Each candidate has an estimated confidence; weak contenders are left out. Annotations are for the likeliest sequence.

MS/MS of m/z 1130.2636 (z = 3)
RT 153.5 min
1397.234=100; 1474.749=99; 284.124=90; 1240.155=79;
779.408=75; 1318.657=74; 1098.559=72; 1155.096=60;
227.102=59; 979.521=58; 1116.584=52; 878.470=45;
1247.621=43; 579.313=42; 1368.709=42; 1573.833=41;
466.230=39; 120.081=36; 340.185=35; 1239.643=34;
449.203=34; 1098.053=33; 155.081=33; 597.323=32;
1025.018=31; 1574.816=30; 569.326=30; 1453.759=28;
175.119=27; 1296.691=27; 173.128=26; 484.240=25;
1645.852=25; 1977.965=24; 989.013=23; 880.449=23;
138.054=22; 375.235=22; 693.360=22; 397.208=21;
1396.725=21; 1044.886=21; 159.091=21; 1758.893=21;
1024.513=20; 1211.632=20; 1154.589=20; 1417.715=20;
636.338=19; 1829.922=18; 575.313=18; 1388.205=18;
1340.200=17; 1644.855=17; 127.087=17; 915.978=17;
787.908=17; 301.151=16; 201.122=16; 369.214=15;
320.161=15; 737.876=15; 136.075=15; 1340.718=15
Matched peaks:
175.119,y1
375.235,y3
575.313,y5
779.408,y7
878.470,y8
979.521,y9
1116.584,y10
1247.621,y11
1318.657,y12
1417.715,y13
1474.749,y14
737.876,y14(2+)
1573.833,y15
1644.855,y16
1758.893,y17
1829.922,y18
989.013,y19(2+)
1024.513,y20(2+)
1098.053,y21(2+)
1154.589,y22(2+)
1239.643,y24(2+)
1396.725,y28(2+)
201.122,b2
484.240,b5
597.323,b6
1098.559,y10-18
1388.205,y28-17(2+)
466.230,b5-18
579.313,b6-18
636.338,b7-18
693.360,b8-18
1296.691,b27-18(2+)
173.128,a2
569.326,a6
127.087,int. GP-28
155.081,int. GP
227.102,int. PE
284.124,int. GPE
340.185,int. PEL
397.208,int. LGPE
449.203,int. FAET
120.081,imm(F)
1025.018,y20(2+) isotope
1240.155,y24(2+) isotope
1645.852,y16 isotope
Interpretation: SLGPELGGSIGLIFAFANAVGVAMHTVGFAETVR
Est. probability: 99%
Modified residues: none
Precursor mass error: +1.2 ppm
Matched intensity: 76%
Species: Mus musculus
Observed mass: 3387.769 Da
Stretches of unproven order: S1-L2, G3-E5, G7-I10, G11-L12, G28-F29, A30-E31, T32-V33

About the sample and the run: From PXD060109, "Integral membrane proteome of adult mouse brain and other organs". The sample originates from Mus musculus. Conditions of this sample: genotype: wild type; material: kidney; extract: integral membrane fraction (carbonate-extracted); time: adult. The proteins were cleaved with trypsin.